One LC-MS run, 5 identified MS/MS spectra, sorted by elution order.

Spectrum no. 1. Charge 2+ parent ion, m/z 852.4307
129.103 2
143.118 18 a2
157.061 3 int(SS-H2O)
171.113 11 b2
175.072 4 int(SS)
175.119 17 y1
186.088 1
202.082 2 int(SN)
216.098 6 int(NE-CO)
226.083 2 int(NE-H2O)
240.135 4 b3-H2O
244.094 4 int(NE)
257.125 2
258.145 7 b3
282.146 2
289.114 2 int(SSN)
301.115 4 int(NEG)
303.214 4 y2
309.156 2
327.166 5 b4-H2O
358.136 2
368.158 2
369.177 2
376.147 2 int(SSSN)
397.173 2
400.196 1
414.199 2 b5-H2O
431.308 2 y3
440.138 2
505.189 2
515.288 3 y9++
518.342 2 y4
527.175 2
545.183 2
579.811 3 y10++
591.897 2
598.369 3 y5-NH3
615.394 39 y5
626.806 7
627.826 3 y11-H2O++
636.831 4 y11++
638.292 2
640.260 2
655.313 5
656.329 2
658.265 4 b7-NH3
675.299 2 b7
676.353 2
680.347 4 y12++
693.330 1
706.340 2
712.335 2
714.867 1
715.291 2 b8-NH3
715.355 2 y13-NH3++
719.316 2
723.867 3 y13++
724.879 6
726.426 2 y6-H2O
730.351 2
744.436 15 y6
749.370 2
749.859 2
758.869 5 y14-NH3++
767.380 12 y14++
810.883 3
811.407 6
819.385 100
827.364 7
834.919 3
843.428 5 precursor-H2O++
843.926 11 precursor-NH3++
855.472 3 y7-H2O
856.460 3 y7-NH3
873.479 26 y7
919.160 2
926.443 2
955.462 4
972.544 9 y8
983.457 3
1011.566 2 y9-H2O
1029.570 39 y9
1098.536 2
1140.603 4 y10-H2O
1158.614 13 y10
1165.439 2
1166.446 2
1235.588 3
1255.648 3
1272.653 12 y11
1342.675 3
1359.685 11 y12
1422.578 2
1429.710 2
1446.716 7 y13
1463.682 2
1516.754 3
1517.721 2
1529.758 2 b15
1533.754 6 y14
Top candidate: GISSSNEGVEEPSKKR, probability 0.99
Intensity explained: 62%

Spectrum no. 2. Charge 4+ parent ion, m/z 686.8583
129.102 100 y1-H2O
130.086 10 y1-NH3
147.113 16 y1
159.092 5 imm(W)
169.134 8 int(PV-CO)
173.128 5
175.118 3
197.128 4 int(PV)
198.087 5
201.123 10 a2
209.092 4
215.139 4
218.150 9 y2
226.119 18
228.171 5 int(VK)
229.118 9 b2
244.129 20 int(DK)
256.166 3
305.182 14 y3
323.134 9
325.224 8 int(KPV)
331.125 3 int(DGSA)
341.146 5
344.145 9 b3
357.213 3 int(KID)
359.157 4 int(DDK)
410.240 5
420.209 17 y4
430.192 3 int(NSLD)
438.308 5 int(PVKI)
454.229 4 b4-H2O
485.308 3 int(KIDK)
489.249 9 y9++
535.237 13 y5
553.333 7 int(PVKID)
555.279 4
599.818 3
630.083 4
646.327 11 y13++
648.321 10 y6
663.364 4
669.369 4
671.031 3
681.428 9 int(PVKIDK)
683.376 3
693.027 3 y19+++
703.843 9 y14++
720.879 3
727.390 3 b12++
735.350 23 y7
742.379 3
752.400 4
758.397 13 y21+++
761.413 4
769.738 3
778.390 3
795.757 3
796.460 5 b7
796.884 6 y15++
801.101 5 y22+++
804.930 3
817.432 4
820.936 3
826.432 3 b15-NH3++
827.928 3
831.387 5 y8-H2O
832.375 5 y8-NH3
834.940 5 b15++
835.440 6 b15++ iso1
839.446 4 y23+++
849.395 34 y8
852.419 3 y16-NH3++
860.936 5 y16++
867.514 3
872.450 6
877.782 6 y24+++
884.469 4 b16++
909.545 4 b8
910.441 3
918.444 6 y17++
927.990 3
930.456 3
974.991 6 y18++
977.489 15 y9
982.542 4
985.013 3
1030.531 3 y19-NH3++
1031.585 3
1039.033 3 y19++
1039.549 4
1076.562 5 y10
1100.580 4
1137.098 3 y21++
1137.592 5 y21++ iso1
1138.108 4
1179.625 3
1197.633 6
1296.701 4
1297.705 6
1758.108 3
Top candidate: IDDKPVKIDKWDGSAVKNSLDDSAK, probability 0.99
Intensity explained: 74%

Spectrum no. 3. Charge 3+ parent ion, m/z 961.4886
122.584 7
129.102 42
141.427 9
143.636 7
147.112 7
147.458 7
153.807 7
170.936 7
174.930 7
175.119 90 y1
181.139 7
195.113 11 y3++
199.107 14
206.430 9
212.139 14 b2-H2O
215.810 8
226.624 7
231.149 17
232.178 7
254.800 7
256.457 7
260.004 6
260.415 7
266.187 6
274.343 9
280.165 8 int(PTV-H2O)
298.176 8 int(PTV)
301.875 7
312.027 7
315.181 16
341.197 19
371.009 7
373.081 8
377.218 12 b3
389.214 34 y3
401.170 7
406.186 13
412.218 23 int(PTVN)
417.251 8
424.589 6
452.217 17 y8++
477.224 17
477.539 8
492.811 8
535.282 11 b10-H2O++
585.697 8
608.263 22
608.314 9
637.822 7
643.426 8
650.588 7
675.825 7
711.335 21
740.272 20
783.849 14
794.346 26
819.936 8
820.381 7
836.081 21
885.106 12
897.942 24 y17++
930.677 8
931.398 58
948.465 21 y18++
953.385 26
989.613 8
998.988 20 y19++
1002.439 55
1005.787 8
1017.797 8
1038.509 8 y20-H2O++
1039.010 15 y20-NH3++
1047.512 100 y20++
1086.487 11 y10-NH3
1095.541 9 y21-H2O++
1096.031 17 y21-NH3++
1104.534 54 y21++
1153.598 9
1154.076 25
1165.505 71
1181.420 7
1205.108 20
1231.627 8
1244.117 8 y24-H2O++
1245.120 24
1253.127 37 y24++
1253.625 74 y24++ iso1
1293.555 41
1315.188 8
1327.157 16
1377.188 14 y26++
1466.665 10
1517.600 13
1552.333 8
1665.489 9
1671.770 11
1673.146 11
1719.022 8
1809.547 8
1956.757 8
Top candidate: KTFPTVNPTTGEVIGHVAEGDRADVDR isolated at M+1, probability 0.90
Intensity explained: 39%

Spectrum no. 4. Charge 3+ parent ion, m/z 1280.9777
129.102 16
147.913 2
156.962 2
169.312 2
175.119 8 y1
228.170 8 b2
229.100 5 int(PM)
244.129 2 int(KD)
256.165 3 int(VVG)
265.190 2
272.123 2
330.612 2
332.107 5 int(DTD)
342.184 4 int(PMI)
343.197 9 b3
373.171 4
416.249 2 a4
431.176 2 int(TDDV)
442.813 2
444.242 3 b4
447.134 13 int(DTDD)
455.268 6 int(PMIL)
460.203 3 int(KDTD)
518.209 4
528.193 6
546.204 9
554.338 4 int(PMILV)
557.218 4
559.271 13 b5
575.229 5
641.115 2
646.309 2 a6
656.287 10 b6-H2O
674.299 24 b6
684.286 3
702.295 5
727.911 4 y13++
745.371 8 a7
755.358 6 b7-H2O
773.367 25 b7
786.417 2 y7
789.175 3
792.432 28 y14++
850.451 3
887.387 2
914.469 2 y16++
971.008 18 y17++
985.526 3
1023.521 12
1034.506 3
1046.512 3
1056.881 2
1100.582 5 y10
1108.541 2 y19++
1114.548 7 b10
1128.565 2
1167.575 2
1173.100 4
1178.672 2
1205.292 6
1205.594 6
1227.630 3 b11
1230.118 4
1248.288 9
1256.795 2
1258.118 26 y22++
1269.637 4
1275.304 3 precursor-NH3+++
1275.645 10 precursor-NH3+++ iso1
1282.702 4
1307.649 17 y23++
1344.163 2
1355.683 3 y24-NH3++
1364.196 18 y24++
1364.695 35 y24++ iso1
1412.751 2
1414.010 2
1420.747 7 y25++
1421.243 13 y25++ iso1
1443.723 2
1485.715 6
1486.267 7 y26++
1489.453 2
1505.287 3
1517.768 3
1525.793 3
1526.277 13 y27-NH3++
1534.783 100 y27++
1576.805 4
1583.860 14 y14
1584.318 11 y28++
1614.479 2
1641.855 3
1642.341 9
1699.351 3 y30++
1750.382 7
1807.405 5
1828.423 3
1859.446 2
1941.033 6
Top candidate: VKDTDDVPMILVGNKC(cam)DLEDERVVGKEQGQNLAR, probability 0.99
Intensity explained: 70%

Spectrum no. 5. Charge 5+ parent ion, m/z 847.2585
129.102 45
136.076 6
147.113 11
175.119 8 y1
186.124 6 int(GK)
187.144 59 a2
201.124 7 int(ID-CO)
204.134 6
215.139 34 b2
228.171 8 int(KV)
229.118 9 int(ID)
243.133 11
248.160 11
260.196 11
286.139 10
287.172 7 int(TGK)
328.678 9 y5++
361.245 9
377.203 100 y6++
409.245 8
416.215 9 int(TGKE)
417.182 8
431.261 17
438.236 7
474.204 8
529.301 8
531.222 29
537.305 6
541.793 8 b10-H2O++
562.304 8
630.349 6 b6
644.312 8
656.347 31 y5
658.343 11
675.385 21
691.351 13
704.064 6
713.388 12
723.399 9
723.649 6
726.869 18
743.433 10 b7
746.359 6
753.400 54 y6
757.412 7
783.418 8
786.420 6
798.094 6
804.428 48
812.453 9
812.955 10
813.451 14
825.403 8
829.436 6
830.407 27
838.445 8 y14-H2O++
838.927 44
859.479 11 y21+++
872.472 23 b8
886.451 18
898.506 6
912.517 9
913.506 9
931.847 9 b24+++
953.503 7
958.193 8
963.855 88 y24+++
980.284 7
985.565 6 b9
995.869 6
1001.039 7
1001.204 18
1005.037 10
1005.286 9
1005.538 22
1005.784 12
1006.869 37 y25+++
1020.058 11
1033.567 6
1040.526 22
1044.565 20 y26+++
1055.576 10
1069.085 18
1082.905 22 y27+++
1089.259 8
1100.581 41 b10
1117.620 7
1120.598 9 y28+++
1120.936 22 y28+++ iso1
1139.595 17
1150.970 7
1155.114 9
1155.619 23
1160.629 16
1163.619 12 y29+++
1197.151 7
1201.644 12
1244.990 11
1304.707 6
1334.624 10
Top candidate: TLTGKEIEIDIEPTDKVERIKERVEEKEGIPPQQQR isolated at M+1, probability 0.90
Intensity explained: 44%
Further peaks fit a co-eluting peptide: ELANQVSKDFSDITK (2+), giving y1 147.11, b2 243.13, y2 248.16, y3 361.25, y7 825.40, y9 1040.53, y10 1139.60, b12 1334.62

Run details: The sample comes from Homo sapiens. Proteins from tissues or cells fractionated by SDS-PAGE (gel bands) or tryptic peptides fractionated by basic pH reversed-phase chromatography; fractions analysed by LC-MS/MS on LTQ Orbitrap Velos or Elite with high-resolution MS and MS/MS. Recorded for this sample: clinical group: histologically normal; time: fetal; material: ovary; extract: basic reversed-phase peptide fractionation; method: basic reversed-phase fractionation, LTQ Orbitrap Elite; fraction: 06. The protein sample was treated with trypsin for digestion. Spectra were acquired by HCD fragmentation.